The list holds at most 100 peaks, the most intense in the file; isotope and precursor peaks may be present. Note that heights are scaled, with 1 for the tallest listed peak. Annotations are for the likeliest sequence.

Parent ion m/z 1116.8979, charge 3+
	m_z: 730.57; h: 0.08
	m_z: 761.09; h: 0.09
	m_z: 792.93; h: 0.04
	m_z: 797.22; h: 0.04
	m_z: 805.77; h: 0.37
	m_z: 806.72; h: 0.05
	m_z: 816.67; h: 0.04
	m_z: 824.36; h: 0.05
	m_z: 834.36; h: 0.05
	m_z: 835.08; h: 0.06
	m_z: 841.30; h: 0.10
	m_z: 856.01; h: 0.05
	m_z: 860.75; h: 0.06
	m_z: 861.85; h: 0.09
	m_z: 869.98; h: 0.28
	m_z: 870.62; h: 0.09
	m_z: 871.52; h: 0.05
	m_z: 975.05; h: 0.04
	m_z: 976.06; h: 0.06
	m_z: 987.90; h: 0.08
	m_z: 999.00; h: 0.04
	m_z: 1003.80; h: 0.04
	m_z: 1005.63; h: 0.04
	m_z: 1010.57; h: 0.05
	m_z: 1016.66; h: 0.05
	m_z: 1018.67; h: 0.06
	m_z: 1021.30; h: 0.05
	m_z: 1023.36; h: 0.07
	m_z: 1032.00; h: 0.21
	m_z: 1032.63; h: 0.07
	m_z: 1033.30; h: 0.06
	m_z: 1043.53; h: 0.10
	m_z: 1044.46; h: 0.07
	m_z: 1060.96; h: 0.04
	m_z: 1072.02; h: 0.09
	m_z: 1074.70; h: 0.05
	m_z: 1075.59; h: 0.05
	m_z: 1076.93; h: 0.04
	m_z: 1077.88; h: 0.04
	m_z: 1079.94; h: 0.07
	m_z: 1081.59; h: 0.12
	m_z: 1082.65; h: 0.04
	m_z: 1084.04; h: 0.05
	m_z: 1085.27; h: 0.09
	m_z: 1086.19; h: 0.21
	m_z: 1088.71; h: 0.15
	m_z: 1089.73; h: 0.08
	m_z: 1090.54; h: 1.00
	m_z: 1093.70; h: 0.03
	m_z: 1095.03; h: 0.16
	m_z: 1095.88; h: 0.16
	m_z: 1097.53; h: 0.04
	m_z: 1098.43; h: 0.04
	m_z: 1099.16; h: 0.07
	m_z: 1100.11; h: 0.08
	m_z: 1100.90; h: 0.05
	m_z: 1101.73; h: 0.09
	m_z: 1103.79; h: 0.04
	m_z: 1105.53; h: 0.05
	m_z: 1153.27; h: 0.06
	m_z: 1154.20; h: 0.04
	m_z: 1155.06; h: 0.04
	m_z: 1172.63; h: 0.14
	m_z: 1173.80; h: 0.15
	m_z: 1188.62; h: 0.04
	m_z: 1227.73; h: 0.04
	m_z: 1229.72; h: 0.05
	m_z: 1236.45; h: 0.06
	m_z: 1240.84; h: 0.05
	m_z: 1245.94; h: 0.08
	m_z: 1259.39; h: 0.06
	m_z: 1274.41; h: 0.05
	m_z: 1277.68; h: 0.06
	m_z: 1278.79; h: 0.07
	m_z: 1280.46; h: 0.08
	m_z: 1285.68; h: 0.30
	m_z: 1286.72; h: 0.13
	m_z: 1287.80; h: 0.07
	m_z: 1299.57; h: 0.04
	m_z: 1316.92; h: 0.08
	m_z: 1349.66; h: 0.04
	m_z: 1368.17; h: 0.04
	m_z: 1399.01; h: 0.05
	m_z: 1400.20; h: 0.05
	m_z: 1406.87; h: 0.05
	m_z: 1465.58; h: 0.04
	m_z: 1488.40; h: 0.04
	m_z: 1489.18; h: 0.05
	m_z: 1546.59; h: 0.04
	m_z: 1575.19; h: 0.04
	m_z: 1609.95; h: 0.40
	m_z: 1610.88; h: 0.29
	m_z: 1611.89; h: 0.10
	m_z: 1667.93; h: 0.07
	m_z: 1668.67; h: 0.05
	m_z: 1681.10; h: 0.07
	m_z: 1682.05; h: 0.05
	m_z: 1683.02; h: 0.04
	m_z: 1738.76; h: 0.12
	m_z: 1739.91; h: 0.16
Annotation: 1043.53 = y9, 1172.63 = y10, 1285.68 = y11, 1609.95 = y14, 805.77 = y14++, 841.30 = y15++, 1668.67 = b16, 1739.91 = b17, 870.62 = b17++, 861.85 = b17-NH3++ or b17-H2O++, 1044.46 = y9 iso1, 1286.72 = y11 iso1, 1610.88 = y14 iso1
Leading candidate: AKYGK(cm)DATNVGDEGGFAPNILENNEALELLK
Chance of being right: 20%
Runners-up: AK(cm)YGKDATNVGDEGGFAPNILENNEALELLK (15%); another sequence or form (65%)

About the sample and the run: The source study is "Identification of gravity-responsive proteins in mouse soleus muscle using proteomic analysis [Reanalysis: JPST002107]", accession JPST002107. In terms of species, the sample is from Mus musculus. The digestion used trypsin. The fragmentation method was CID, and the measurements were made on LTQ Orbitrap Elite. Expect fragment mass errors of up to 0.5 m/z.